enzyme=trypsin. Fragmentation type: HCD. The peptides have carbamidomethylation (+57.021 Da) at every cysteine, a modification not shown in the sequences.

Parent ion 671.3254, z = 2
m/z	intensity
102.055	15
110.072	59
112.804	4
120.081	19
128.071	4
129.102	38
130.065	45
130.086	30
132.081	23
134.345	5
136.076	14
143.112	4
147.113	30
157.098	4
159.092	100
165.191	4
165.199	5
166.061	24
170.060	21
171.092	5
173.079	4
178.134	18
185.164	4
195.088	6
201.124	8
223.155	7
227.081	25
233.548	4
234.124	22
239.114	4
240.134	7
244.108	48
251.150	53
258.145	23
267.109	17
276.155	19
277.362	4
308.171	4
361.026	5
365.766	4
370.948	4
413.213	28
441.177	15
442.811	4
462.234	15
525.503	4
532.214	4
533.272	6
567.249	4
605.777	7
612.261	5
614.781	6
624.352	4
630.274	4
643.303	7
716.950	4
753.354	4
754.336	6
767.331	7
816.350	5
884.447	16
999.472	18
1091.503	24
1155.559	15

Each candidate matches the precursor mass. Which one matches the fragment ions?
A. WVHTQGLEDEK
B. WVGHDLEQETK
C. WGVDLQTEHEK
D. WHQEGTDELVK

Choose C, WGVDLQTEHEK. b and y ions matched in the spectrum: 3 for A, 3 for B, 8 for C and 2 for D.

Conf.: almost certain
Fragment ions:
* 102.06 = immonium E
* 110.07 = immonium H
* 129.10 = y1-H2O
* 130.09 = y1-NH3
* 147.11 = y1
* 157.10 = internal GV
* 159.09 = immonium W
* 239.11 = internal EH-CO
* 244.11 = b2
* 258.15 = y2-H2O
* 267.11 = internal EH
* 276.16 = y2
* 413.21 = y3
* 643.30 = y5
* 753.35 = y6-H2O
* 754.34 = y6-NH3
* 884.45 = y7
* 999.47 = y8
* 1155.56 = y10
Likely also present: LHGSGDLEAWEK (2+), giving b2 251.15, b3 308.17, y3 462.23, y4 533.27, b6 567.25, y10 1091.50